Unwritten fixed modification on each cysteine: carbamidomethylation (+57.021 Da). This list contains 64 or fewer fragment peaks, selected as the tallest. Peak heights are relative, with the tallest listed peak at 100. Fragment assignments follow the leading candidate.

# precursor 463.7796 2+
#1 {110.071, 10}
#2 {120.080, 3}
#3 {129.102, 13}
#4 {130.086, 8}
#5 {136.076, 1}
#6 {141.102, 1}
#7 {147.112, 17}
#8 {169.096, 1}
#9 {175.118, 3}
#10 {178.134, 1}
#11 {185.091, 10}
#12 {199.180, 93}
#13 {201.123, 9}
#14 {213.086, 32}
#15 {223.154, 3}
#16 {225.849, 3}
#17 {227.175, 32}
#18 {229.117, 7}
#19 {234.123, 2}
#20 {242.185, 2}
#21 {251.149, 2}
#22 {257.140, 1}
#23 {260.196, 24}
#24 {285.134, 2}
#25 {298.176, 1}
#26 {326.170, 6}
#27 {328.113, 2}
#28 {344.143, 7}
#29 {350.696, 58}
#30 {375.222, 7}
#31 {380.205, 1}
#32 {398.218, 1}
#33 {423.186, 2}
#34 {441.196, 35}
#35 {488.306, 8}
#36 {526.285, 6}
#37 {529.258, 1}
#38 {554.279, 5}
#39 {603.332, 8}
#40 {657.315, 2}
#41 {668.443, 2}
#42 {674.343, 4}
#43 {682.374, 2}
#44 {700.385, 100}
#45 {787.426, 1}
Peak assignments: y1-H2O (129.102) | y1-NH3 (130.086) | y1 (147.112) | internal PD-CO (185.091) | a2 (199.180) | internal DI-CO (201.123) | internal PD (213.086) | b2 (227.175) | internal DI (229.117) | y2-H2O (242.185) | y2 (260.196) | internal IPD (326.170) | internal DID (344.143) | y6++ (350.696) | y3 (375.222) | internal PDID (441.196) | y4 (488.306) | internal PDIDL (554.279) | y5 (603.332) | y6-H2O (682.374) | y6 (700.385)
Leading candidate: LIPDIDLK, very high
Molecular formula: C43H75N9O13
Mass error: -4.1 ppm
Matched intensity: 89%
Backbone bonds with an ion: 6 of 7
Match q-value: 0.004
From protein: SWI/SNF complex subunit SMARCC1 (SMARCC1, Q92922)
Species: Homo sapiens
Precursor neutral mass: 925.545 Da

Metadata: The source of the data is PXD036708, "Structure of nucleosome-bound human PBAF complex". The specimen is from Homo sapiens. Conditions of this sample: strain: Expi293F; material: purified recombinant PBAF complex bound to acetylated nucleosome; treatment: DSS cross-linking with ADP-BeF3. The protease here was trypsin. Fragmentation: HCD; instrument: Q Exactive.